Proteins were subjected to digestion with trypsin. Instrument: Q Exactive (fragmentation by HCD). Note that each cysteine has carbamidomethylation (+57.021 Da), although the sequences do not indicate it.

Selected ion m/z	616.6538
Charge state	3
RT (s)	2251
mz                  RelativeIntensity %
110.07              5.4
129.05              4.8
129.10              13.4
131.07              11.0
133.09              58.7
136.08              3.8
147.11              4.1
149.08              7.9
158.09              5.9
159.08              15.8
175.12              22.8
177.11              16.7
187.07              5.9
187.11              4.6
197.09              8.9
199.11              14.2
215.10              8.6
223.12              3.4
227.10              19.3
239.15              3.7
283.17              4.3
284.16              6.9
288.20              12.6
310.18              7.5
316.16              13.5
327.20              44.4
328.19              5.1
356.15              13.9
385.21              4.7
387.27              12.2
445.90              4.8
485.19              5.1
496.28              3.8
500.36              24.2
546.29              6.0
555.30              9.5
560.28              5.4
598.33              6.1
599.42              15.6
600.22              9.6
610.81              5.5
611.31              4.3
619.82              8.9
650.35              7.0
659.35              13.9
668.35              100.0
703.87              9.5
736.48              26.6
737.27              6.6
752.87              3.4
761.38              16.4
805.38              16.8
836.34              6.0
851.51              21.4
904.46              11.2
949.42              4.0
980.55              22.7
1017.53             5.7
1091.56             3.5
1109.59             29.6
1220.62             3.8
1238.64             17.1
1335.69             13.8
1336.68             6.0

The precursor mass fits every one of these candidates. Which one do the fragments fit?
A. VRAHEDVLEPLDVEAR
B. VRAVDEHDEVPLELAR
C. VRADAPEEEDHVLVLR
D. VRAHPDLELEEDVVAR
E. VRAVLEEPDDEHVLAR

Candidate C. Matched fragment ions of the b and y series: 2 for A, 2 for B, 16 for C, 2 for D and 2 for E.

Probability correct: 0.90
Peak annotations:
y1	175.12
y2	288.20
y3	387.27
y4	500.36
y5	599.42
y6	736.48
y7	851.51
y8	980.55
y9	1109.59
y9(2+)	555.30
y10	1238.64
y10(2+)	619.82
y11	1335.69
y11(2+)	668.35
y12(2+)	703.87
y13(2+)	761.38
y1-17	158.09
y9-18(2+)	546.29
y10-18	1220.62
y10-18(2+)	610.81
y10-17(2+)	611.31
y11-18(2+)	659.35
y13-17(2+)	752.87
b2-17	239.15
internal AD-28	159.08
internal AD	187.07
internal PE-28	199.11
internal PE	227.10
internal PEE	356.15
internal PEEE	485.19
internal PEEED	600.22
Imm-H	110.07